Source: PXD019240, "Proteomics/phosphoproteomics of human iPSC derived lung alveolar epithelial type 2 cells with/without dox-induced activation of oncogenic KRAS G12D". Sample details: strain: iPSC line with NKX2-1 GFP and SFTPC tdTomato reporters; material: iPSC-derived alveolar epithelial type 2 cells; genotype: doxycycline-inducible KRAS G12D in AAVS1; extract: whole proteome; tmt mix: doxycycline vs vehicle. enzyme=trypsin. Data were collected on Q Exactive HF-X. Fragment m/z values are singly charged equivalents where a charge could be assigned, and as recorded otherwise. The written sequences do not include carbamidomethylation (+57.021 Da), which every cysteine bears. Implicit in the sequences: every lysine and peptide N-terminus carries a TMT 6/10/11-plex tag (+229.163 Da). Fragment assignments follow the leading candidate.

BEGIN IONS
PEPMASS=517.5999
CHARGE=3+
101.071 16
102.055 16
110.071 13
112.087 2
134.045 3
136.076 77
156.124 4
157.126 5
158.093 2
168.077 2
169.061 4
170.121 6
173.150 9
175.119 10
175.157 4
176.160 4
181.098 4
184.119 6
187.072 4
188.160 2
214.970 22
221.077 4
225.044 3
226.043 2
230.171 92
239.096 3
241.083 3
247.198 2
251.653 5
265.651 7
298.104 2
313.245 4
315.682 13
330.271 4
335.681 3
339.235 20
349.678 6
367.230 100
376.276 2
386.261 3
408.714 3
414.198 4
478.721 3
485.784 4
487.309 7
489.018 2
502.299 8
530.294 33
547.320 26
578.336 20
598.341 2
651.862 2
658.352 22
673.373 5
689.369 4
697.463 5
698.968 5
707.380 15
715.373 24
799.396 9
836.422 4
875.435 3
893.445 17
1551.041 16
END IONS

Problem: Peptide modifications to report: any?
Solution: No, none to report.

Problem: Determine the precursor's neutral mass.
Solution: 1549.778 Da, found by subtracting 1.00728 from the m/z and multiplying the difference by 3.

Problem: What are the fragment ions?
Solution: 101.071 immonium Q; 102.055 immonium E; 110.071 immonium H; 134.045 y1; 136.076 immonium Y; 169.061 internal GE-18; 184.119 b1^2; 187.072 internal GE; 221.077 y2; 230.171 whole tag; 265.651 b2^2; 339.235 a1; 349.678 b4-17^2; 367.230 b1; 414.198 b5-17^2; 478.721 b6-17^2; 487.309 internal EK; 502.299 a2; 530.294 b2; 578.336 y3; 658.352 b3; 673.373 internal GEEK; 689.369 y4-18; 707.380 y4; 715.373 b4; 836.422 y5; 875.435 y6-18; 893.445 y6

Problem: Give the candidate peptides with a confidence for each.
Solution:
#1 HYQGEEKSD (99%)

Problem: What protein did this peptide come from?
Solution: General transcription factor IIF subunit 2 (GTF2F2, P13984), residues 241 to 249.

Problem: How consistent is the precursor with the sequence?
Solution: Theoretical m/z = 517.5999, thus error = 0.0 ppm.

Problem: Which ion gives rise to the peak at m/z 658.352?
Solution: mz=658.352; ion=b3; description=the first 3 residues (HYQ), charge 1+

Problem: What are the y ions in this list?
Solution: y1, y2, y3, y4, y5 and y6.